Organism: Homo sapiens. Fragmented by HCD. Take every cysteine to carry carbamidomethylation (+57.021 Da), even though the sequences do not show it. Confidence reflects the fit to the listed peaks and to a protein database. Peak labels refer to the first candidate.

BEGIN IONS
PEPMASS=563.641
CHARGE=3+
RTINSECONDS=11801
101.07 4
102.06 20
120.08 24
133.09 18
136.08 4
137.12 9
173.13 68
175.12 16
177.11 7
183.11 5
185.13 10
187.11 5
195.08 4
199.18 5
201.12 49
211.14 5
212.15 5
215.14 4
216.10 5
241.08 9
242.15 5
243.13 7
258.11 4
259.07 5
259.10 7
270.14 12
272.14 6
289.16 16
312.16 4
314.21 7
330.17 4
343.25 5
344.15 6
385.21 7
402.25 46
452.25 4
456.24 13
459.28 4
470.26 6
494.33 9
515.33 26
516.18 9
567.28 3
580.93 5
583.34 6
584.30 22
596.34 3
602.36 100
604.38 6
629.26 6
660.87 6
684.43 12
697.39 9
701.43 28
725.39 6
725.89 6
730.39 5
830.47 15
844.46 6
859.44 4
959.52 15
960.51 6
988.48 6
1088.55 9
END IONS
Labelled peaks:
- y1 +R, 175.12
- y2 +N, 289.16
- y3 +L, 402.25
- y4 +I, 515.33
- y5 +S, 602.36
- y6 +V, 701.43
- y7 +E, 830.47
- y8 +E, 959.52
- y9 +E, 1088.55
- b2 +SL, 201.12
- b3 +I, 314.21
- b7, 730.39
- b8 +E, 859.44
- b9 +E, 988.48
- y2-NH3, 272.14
- b2-H2O, 183.11
- b5-H2O, 470.26
- b6-H2O, 583.34
- a2, 173.13
- internal VS, 187.11
- internal LE-CO, 215.14
- internal LE, 243.13
- internal SLE-H2O, 312.16
- internal SLE, 330.17
- immonium E, 102.06
Ranking:
* SLISSLEEEVSILNR (99%)
Modified residues: none; Formula: C72H125N19O27; Calculated monoisotopic mass: 1687.8992 Da; Explained intensity: 62%; Source protein: Nuclear mitotic apparatus protein 1 (NUMA1, Q14980); Position in protein: 1225-1239; Protein's organism: Homo sapiens; Order taken from the database: S1-L2, S4-L6